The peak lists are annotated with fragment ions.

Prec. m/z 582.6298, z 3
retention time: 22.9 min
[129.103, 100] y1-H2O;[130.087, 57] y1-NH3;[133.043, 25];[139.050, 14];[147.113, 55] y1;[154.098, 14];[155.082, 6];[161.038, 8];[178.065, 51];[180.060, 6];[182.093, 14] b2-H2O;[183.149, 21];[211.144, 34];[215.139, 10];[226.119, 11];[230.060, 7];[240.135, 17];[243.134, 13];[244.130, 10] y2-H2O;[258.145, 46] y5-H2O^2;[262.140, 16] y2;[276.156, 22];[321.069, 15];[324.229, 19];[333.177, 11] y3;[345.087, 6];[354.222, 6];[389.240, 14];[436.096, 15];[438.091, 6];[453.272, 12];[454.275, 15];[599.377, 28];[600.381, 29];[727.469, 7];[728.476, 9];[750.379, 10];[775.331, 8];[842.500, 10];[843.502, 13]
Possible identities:
* QALEESSRPSQSLADK, 60%

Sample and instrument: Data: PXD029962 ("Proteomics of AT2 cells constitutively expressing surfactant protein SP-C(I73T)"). The sample was obtained from Mus musculus. The protein sample was treated with trypsin for digestion. Tandem mass spectra were obtained on Q Exactive HF by means of HCD fragmentation.